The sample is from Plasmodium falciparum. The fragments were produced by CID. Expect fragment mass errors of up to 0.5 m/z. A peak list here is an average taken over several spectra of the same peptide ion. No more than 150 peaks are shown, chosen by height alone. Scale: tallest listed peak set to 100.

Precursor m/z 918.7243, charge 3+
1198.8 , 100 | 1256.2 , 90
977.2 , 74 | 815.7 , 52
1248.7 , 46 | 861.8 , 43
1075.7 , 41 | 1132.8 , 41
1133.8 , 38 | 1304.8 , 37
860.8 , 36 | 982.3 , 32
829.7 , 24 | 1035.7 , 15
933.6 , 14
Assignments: y16-H3PO4²⁺ at 933.6, y17-H3PO4²⁺ at 977.2, y16²⁺ at 982.3, y18²⁺ at 1075.7, y19²⁺ at 1132.8, b21-H3PO4²⁺ at 1198.8, b22²⁺ at 1304.8
Interpretation: MNMNNVSHVNS(ph)MDNINHAYNINK, 0.65; else MNMNNVSHVNSMDNINHAY(ph)NINK, 0.15; else MNMNNVS(ph)HVNSMDNINHAYNINK, 0.05
These differ only in where the modification sits.